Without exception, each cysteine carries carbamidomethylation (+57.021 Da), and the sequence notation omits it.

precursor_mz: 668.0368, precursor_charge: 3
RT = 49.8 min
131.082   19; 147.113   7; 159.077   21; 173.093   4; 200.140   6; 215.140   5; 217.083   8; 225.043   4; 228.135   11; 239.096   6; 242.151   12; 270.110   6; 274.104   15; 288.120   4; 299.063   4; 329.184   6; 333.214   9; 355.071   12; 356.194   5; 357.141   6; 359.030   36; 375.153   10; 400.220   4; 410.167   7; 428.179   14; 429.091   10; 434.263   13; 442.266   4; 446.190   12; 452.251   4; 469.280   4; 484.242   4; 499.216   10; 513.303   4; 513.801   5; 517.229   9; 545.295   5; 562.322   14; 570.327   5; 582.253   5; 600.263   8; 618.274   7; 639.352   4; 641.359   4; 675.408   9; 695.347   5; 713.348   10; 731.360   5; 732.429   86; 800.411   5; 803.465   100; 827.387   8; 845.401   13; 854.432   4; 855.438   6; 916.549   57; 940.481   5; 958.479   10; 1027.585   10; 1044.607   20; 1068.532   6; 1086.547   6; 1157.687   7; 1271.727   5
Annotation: 147.113 y1+ +K; 333.214 y3+ +SV; 434.263 y4+ +T; 562.322 y5+ +Q; 675.408 y6+ +L; 732.429 y7+ +G; 803.465 y8+ +A; 916.549 y9+ +I; 1044.607 y10+ +Q; 1157.687 y11+ +L; 1271.727 y12+ +N; 159.077 b2+ +SA; 274.104 b3+ +D; 375.153 b4+ +T; 446.190 b5+ +A; 517.229 b6+ +A; 618.274 b7+ +T; 731.360 b8+ +L; 845.401 b9+ +N; 958.479 b10+ +L; 1086.547 b11+ +Q; 545.295 y5-NH3+; 1027.585 y10-NH3+; 513.801 y10-H2O++; 357.141 b4-H2O+; 428.179 b5-H2O+; 499.216 b6-H2O+; 600.263 b7-H2O+; 713.348 b8-H2O+; 827.387 b9-H2O+; 940.481 b10-H2O+; 1068.532 b11-H2O+; 131.082 a2+; 173.093 internal TA; 200.140 internal LN-CO; 215.140 internal TL; 217.083 internal DT; 228.135 internal LN; 242.151 internal LQ; 270.110 internal ADT-H2O; 288.120 internal ADT; 329.184 internal TLN; 356.194 internal NLQ; 400.220 internal ATLN; 442.266 internal TLNL; 469.280 internal LNLQ
Call: SADTAATLNLQIAGLQTSVK, 0.99
Error: +7.2 ppm; Share of listed intensity explained: 83%; Bonds covered: 17 of 19; Precursor neutral mass: 2001.089 Da; Residues whose order the peaks leave open: S1-A2, S18-V19

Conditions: Species: Homo sapiens. The digestion used trypsin. Fragmentation | HCD.